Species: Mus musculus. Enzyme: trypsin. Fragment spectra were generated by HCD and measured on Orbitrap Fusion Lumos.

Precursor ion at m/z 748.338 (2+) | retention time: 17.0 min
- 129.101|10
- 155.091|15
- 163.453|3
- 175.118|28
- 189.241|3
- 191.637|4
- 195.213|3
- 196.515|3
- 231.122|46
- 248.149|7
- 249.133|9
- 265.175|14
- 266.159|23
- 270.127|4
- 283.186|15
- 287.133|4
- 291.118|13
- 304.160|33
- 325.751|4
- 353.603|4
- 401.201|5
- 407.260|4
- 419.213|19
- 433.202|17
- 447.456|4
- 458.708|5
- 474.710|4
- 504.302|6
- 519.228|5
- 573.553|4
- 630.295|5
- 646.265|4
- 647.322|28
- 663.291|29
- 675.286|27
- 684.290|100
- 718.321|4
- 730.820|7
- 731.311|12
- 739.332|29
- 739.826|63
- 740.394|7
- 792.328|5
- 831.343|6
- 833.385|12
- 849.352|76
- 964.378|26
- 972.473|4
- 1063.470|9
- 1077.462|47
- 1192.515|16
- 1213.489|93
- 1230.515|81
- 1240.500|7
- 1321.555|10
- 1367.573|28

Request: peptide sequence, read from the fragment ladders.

Precursor record: m/z 748.338 | charge 2+ | neutral mass 1494.661 Da.

y ladder, starting at 19.018 for water plus a proton, read from the C-terminus:
y1 175.118: +156.100 = R
y2 304.160: +129.042 = E
y3 433.202: +129.042 = E
y5 663.291: +230.089 = possibly E + T, or M + V (order not shown)
y6 792.328: +129.037 = E
y7 849.352: +57.024 = G
y8 964.378: +115.026 = D
y9 1077.462: +113.084 = L/I
y10 1230.515: +153.053 = H(+15.99)
y11 1367.573: +137.058 = H
Gap between the last y ion and the whole peptide (MH+): 128.10 = K

For the b series, read from the N-terminus and start from a proton (1.007):
b2 266.159: +265.152 = possibly H + K (order not shown)
b3 419.213: +153.054 = H(+15.99)
b5 647.322: +228.109 = possibly D + L/I, or E + V, or M + P (order not shown)
b(n) 833.385: +186.063 = possibly W, or A + D, or E + G (order not shown)
b(n) 1063.470: +230.085 = possibly E + T (order not shown)
b(n) 1192.515: +129.045 = E
b(n) 1321.555: +129.040 = E
Interval from the last b ion to the full peptide (MH+ less H2O): 156.10 = R

The steps fix KHH[+15.9949]LDGE<230.085>EER, where a mass stands for residues that they leave open. Mass does not tell L from I, so L stands for either.

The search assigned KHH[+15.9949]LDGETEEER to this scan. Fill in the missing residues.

Gap 230.085 -> TE (230.090)
Peptide mass: 1494.670 Da (calculated).

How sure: 90%
Peak annotations: 175.118 is y(1)+, 248.149 is b(2)-H2O+, 249.133 is b(2)-NH3+, 266.159 is b(2)+, 287.133 is y(2)-NH3+, 291.118 is int HH[+15.9949], 304.160 is y(2)+, 401.201 is b(3)-H2O+, 419.213 is b(3)+, 433.202 is y(3)+, 519.228 is int HH[+15.9949]LD, 630.295 is b(5)-NH3+, 646.265 is y(5)-NH3+, 647.322 is b(5)+, 663.291 is y(5)+, 675.286 is y(11)-H2O++, 684.290 is y(11)++, 739.332 is p-H2O++, 739.826 is p-NH3++, 792.328 is y(6)+, 831.343 is y(7)-H2O+, 833.385 is b(7)+, 849.352 is y(7)+, 964.378 is y(8)+, 1063.470 is b(9)+, 1077.462 is y(9)+, 1192.515 is b(10)+, 1213.489 is y(10)-NH3+, 1230.515 is y(10)+, 1321.555 is b(11)+, 1367.573 is y(11)+